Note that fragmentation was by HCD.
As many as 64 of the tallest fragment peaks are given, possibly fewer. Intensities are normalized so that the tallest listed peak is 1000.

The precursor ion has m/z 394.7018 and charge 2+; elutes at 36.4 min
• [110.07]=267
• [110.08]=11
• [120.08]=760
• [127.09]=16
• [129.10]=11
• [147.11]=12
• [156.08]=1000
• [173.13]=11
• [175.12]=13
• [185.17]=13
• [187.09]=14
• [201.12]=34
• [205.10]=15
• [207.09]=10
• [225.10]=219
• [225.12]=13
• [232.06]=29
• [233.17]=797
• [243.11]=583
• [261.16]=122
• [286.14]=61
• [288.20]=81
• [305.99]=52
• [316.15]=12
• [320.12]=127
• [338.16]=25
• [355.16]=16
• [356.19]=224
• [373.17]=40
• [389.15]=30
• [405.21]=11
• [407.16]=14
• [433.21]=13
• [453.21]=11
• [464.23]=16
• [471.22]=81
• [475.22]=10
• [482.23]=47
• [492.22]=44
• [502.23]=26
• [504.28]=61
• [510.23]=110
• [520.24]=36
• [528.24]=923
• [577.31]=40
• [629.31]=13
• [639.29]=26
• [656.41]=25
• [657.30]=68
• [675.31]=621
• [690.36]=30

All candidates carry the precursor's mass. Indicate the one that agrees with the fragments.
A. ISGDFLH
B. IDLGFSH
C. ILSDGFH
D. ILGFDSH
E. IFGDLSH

E, which is IFGDLSH. Matched fragment ions of the b and y series: 6 for A, 4 for B, 3 for C, 4 for D and 9 for E.

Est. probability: 99%
Ions assigned:
- Imm-H, 110.07
- Imm-F, 120.08
- y1, 156.08
- internal LS-CO, 173.13
- internal LS, 201.12
- internal FG, 205.10
- y2-H2O, 225.10
- a2, 233.17
- y2, 243.11
- b2, 261.16
- internal GDL, 286.14
- internal DLS, 316.15
- internal FGD, 320.12
- y6^2+, 338.16
- y3, 356.19
- internal GDLS, 373.17
- a4, 405.21
- b4, 433.21
- y4-H2O, 453.21
- y4, 471.22
- y5-H2O, 510.23
- y5, 528.24
- y6-H2O, 657.30
- y6, 675.31